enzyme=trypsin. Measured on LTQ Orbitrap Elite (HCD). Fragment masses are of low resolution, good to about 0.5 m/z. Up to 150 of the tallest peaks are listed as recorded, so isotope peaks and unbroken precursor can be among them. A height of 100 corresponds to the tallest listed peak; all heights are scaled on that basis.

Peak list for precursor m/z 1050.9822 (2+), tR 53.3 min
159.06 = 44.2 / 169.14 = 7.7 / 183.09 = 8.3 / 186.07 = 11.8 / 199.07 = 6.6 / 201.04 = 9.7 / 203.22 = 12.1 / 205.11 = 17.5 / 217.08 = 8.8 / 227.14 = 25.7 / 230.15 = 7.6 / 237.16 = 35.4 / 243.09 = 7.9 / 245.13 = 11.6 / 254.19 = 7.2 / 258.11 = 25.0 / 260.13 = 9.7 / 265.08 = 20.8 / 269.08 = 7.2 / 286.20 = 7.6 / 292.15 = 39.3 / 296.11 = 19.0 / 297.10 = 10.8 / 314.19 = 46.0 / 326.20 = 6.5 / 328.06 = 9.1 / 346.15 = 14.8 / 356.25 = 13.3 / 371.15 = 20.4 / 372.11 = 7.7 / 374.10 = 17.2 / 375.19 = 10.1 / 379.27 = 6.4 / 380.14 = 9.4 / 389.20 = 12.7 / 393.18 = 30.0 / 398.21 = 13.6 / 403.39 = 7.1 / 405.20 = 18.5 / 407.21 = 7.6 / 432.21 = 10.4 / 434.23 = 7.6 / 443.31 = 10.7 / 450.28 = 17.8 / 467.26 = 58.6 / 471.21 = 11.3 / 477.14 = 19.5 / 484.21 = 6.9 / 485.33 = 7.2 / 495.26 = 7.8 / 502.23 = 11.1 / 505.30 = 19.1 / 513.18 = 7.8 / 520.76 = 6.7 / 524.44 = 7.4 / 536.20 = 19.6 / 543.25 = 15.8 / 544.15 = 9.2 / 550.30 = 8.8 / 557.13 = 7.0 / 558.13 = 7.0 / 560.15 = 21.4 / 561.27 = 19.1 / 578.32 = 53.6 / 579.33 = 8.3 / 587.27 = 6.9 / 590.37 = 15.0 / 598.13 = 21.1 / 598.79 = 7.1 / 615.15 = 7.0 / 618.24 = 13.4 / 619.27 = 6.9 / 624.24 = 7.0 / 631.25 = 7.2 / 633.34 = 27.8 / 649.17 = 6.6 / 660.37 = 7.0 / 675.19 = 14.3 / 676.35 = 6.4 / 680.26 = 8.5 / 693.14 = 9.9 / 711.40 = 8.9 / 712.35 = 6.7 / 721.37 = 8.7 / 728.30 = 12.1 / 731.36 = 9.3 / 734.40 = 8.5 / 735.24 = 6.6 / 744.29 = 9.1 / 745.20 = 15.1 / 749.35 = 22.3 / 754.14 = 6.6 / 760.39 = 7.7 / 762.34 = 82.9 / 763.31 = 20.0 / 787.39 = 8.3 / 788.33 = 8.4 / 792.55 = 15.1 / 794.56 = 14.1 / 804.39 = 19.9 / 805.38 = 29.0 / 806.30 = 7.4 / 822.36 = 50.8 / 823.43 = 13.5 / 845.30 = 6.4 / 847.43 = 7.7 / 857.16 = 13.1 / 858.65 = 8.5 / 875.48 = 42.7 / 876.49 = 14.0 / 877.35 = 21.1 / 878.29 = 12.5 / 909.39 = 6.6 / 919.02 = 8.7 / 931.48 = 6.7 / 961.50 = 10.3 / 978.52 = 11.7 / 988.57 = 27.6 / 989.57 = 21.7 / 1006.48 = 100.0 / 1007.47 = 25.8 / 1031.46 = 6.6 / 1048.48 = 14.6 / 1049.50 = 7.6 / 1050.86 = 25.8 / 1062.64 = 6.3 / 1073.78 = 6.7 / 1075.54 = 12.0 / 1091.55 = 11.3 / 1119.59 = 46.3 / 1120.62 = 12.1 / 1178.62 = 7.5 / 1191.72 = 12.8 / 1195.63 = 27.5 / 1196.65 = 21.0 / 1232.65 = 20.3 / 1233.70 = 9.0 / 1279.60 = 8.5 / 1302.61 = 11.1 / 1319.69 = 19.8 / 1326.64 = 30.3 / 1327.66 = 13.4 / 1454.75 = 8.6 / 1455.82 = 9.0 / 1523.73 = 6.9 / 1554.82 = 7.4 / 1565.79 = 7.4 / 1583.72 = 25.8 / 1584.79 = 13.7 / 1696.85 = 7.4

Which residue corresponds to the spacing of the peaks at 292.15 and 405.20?
That is a gap of 113.05, so it matches leucine or isoleucine (L/I) (residue mass 113.08).

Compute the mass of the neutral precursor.
2099.950 Da, the result of (m/z minus 1.00728) times 2.

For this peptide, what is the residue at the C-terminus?
Aspartate, written D.

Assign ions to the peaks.
y2 205.11; a2 237.16; b2 265.08; y3 292.15; b3 393.18; y4 405.20; b4-H2O 432.21; b4 450.28; a5 550.30; b5 578.32; b5 iso1 579.33; b7-H2O 804.39; b7-NH3 805.38; b7-NH3 iso1 806.30; b7 822.36; b7 iso1 823.43; b9-NH3 1031.46; b9 1048.48; b9 iso1 1049.50; b10-NH3 1178.62; b10 1195.63; b10 iso1 1196.65; y11 1279.60; b11 1326.64; b11 iso1 1327.66; b12 1454.75; b12 iso1 1455.82; y13 1523.73; b13-H2O 1565.79; b13 1583.72; b13 iso1 1584.79; b14 1696.85

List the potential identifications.
  TYQGQPFPEFMQEIISAD, 99%

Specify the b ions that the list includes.
b2, b3, b4, b5, b7, b9, b10, b11, b12, b13 and b14.

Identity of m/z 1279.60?
What appears at m/z 1279.60 is y11, namely the last 11 residues (PEFMQEIISAD), charge 1+.

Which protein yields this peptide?
3-isopropylmalate dehydratase small subunit (leuD, B8I4G1, Ruminiclostridium cellulolyticum), residues 135 to 152.